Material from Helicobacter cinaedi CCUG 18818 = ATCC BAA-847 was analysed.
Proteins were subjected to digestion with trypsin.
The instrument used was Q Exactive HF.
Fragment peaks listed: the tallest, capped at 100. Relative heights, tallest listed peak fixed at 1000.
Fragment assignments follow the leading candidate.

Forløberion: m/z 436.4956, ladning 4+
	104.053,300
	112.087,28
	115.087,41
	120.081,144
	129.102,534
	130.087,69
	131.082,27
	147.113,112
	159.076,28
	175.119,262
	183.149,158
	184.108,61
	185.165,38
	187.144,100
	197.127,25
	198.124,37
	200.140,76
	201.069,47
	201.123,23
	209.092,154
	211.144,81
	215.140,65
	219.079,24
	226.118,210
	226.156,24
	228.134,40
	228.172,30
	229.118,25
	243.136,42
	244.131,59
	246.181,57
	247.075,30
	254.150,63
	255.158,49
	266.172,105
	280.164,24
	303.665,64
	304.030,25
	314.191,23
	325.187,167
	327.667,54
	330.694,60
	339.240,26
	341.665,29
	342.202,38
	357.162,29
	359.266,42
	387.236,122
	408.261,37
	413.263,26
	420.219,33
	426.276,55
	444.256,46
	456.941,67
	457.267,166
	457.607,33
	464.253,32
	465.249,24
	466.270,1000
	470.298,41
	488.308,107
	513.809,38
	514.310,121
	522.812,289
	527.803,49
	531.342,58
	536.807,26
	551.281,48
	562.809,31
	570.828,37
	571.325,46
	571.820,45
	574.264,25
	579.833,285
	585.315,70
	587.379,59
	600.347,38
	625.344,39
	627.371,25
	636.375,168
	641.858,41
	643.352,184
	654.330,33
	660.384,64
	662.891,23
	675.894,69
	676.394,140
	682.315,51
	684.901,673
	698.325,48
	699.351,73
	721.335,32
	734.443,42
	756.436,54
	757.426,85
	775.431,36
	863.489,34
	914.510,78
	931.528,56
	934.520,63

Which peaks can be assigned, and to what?
y1 +R 175.12
y4 +TVR 531.34
y4^2+ 266.17
y5 +E 660.38
y5^2+ 330.69
y6^2+ +I 387.24
y8 +GT 931.53
y8^2+ 466.27
y9^2+ +I 522.81
y10^2+ +N 579.83
y11^2+ +L 636.38
y12^2+ +P 684.90
y12^3+ 456.94
b2 +MD 247.08
b5 +KPL 585.32
b6 +N 699.35
y2-NH3 314.19
y3-NH3 413.26
y4-NH3 514.31
y5-NH3 643.35
y6-NH3 756.44
y8-NH3 914.51
y8-H2O^2+ 457.27
y9-H2O^2+ 513.81
y10-H2O^2+ 570.83
y10-NH3^2+ 571.33
y11-H2O^2+ 627.37
y12-H2O^2+ 675.89
y12-NH3^2+ 676.39
b3-H2O 357.16
b6-NH3^2+ 341.67
a2 219.08
int(GT-CO) 131.08
int(GT) 159.08
int(PL-CO) 183.15
int(TI-CO) 187.14
int(TI-H2O) 197.13
int(LN-CO) 200.14
int(TV) 201.12
int(PL) 211.14
int(TI) 215.14
int(KP) 226.16
int(LN) 228.13
int(IE) 243.14
int(DK) 244.13
int(PLN) 325.19
int(KPL) 339.24
imm(M) 104.05
imm(R-NH3) 112.09

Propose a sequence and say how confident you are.
MDKPLNIGTIETVRR, secure, 99%

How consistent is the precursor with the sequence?
The error is +1.4 ppm, given a calculated m/z of 436.4950.

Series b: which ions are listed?
b2, b5 and b6.

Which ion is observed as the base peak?
The peak at m/z 466.270 comes from y8^2+, that is, the last 8 residues (GTIETVRR), charge 2+.

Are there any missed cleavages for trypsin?
The number of missed sites is 1: after R14.